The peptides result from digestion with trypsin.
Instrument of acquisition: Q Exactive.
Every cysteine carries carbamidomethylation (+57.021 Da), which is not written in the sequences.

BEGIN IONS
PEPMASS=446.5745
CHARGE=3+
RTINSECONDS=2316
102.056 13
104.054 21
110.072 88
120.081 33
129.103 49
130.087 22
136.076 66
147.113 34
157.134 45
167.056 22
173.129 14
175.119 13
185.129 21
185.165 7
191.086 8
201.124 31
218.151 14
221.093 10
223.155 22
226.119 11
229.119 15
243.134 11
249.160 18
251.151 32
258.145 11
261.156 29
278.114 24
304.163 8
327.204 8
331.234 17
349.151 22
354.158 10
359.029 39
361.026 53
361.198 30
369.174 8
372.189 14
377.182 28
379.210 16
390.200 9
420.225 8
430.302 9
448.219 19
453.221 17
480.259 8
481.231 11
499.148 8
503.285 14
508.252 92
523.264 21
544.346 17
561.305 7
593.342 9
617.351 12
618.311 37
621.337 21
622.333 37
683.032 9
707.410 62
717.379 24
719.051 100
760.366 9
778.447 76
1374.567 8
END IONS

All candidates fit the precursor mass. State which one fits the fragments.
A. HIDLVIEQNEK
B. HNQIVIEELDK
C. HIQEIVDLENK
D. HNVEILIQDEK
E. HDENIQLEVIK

(C)
Matched b and y ions by option: 3 for A, 1 for B, 11 for C, 1 for D and 1 for E.

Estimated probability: 0.99
Fragment matches: {"508.252": "b4", "110.072": "Imm-H", "129.103": "y1-H2O", "618.311": "y5", "147.113": "y1", "251.151": "b2", "361.198": "b3-H2O", "261.156": "y2", "717.379": "y6", "223.155": "a2", "130.087": "y1-NH3", "621.337": "b5", "379.210": "b3", "503.285": "y4", "372.189": "y3-H2O", "102.056": "Imm-E", "593.342": "a5", "390.200": "y3", "480.259": "y8 2+"}
Further peaks fit a co-eluting peptide: IAYNVLAK, 2+, precursor 446.27. Ions: b2 185.129, y2 218.151, y3 331.234, y4 430.302, y5 544.346, b5 561.305, y6 707.410, y7 778.447